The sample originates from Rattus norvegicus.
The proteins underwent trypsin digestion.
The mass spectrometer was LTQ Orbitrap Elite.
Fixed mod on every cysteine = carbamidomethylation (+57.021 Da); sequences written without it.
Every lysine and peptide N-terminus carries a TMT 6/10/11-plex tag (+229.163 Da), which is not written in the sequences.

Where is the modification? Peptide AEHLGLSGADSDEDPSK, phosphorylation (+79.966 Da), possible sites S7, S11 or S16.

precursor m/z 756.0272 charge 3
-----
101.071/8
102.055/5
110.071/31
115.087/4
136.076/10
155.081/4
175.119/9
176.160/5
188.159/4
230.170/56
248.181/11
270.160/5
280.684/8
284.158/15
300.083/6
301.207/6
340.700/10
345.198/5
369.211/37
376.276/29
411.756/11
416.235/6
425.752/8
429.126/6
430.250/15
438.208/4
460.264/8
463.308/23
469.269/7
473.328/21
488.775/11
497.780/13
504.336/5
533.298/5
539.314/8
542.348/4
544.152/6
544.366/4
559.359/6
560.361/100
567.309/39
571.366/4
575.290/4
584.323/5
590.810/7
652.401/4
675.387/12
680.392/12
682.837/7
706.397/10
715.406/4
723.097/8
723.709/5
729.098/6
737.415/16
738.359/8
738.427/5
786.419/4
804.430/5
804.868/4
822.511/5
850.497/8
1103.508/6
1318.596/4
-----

The location is S11: AEHLGLSGADS(ph)DEDPSK. ion(s): b7++ at 469.269, b8++ at 497.780 and b10++ at 590.810 | fits: S11 | does not fit: S7. Placement on S11 fits y2+ at 463.308, y3+ at 560.361 and y4+ at 675.387; placement on S16 does not.

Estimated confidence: 99%
Interpreted peaks: imm(E) 102.055, imm(H) 110.071, cleaved tag 230.170, y3++ 280.684, b3++ 284.158, b1+ 301.207, b4++ 340.700, b5++ 369.211, y1+ 376.276, b6++ 425.752, b2+ 430.250, b7-H2O++ 460.264, y2+ 463.308, b7++ 469.269, b8-H2O++ 488.775, b8++ 497.780, b9++ 533.298, a3+ 539.314, y3-H2O+ 542.348, y3+ 560.361, b3+ 567.309, b10++ 590.810, a4+ 652.401, y4+ 675.387, b4+ 680.392, b12-H3PO4++ 682.837, b5+ 737.415, y5-H2O+ 786.419, y5+ 804.430, b14-H3PO4++ 804.868, b6+ 850.497, y8-H3PO4+ 1103.508, y11-H3PO4+ 1318.596